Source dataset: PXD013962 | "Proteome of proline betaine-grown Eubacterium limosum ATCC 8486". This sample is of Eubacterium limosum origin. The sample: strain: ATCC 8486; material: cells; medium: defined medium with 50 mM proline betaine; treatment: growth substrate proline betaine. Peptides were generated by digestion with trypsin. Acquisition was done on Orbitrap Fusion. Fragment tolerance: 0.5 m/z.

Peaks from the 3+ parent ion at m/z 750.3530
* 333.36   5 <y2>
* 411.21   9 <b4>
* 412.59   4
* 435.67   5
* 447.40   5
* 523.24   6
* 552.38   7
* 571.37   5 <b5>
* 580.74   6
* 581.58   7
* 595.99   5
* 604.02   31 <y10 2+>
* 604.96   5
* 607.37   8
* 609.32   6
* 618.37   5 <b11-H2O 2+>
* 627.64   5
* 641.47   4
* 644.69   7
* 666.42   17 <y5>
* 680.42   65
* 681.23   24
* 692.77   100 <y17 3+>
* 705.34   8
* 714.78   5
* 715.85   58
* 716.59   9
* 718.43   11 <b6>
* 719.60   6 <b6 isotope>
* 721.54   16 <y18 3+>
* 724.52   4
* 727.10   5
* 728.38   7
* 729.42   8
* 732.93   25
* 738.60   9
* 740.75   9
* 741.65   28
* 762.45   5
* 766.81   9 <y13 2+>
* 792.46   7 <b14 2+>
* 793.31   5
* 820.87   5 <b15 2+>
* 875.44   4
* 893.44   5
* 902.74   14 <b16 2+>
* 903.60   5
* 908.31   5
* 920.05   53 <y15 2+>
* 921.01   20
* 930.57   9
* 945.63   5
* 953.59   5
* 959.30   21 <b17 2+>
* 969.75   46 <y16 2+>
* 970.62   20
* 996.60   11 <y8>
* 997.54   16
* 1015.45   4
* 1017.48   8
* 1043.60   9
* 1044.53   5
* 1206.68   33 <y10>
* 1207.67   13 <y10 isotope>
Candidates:
* SSHVC[Carbamidomethyl]FSTHPLSQDGYLWK: 99%
Error: +0.0 ppm | Bonds covered: 12 of 18 | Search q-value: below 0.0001 | Neutral mass: 2248.037 Da | Residues whose order the peaks leave open: S7-H9, P10-L11, S12-D14, W18-K19